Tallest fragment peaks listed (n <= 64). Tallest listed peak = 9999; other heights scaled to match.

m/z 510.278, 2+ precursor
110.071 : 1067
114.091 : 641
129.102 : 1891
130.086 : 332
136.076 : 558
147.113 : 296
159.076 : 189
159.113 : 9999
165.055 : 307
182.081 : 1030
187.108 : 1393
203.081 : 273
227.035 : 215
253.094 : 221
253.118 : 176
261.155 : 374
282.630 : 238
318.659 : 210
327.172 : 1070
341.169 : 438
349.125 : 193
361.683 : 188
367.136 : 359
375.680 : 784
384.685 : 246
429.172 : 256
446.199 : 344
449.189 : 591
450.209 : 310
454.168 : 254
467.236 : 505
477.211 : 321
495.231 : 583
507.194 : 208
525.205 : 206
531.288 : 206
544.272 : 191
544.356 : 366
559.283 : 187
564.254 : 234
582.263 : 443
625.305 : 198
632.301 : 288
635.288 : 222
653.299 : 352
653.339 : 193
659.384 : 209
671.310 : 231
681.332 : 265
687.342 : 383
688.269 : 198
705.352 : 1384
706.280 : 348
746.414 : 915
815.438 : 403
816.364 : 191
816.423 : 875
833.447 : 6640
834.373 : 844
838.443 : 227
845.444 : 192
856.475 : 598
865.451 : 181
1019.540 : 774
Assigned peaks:
- 147.113: y1
- 544.356: y4
- 659.384: y5
- 746.414: y6
- 833.447: y7
- 187.108: b2
- 632.301: b6
- 129.102: y1-H2O
- 130.086: y1-NH3
- 815.438: y7-H2O
- 816.423: y7-NH3
- 159.113: a2
- 446.199: int(SSDR)
Candidates:
* SVSSDRIQK - 0.99
Mods: none
Explained intensity: 54%
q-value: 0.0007
Observed mass: 1018.541 Da
Stretches of unproven order: S1-V2, I7-Q8
Probably co-isolated: SVKNDHSAY, charge 2, m/z 510.74; its peaks: y1 182.081, y2 253.118, y4 477.211, b5 544.272, b6 681.332, y6 706.280, y7 834.373

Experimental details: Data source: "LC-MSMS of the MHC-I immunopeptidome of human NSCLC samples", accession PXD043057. The sample was taken from Homo sapiens. Enzyme field: none; sample not digested. These spectra were measured on orbitrap.